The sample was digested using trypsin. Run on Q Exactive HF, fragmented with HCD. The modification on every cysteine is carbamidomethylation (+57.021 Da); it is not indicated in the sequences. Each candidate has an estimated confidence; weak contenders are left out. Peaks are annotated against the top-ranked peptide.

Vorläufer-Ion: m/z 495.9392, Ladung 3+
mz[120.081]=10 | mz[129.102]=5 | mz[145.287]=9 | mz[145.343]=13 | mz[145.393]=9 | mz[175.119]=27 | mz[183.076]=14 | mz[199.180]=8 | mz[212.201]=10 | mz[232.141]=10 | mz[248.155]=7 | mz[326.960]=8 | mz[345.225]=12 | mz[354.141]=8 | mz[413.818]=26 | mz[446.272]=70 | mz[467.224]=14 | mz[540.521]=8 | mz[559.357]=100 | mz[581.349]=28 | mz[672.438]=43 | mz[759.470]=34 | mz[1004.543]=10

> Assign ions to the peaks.
175.119: y1+; 232.141: y2+; 345.225: y3+; 446.272: y4+; 559.357: y5+; 672.438: y6+; 759.470: y7+; 183.076: b2-H2O+; 354.141: b4-H2O+; 467.224: b5-H2O+

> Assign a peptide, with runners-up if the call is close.
#1 EAGNINQSLLTLGR | 0.99

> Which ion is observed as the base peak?
m/z 559.357 is y5+: the last 5 residues (LTLGR), charge 1+.

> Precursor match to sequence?
m/z (calc) = 495.9388; error = +0.7 ppm.